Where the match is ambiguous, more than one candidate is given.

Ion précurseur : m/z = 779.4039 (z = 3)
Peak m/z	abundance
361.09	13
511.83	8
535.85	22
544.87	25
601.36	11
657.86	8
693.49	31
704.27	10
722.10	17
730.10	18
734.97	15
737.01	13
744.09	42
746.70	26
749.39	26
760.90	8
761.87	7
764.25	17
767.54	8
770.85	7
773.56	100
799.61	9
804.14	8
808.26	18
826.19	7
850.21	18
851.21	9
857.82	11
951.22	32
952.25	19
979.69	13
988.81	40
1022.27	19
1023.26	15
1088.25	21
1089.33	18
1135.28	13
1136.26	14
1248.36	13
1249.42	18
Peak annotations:
y3: 361.09
y6: 737.01
y7: 850.21
y8: 951.22
y9: 1088.25
y9²⁺: 544.87
y10²⁺: 601.36
y11²⁺: 657.86
y12²⁺: 722.10
y13²⁺: 804.14
b4: 730.10
b6: 1022.27
b7: 1135.28
b8: 1248.36
b9²⁺: 693.49
b10²⁺: 744.09
b12²⁺: 857.82
b14²⁺: 988.81
precursor-H2O³⁺: 773.56
y7+i: 851.21
y8+i: 952.25
b6+i: 1023.26
y9+i: 1089.33
Top candidate: [+229.1629]-EIEEYELLHTLNFDSVR (very strong)
Mods: a TMT 6/10/11-plex tag on the N-terminus
Theoretical neutral mass: 2335.1899 Da
Precursor error: -0.0 ppm
Bonds covered: 10 of 16
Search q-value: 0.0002
Stretches of unproven order: E1-E4, F13-D14, S15-R17

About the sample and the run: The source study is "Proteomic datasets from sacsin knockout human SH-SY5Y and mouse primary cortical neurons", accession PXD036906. The biological material was derived from Mus musculus. Cleavage enzyme: trypsin. Frag. method: CID. Expect fragment mass errors of up to 0.5 m/z.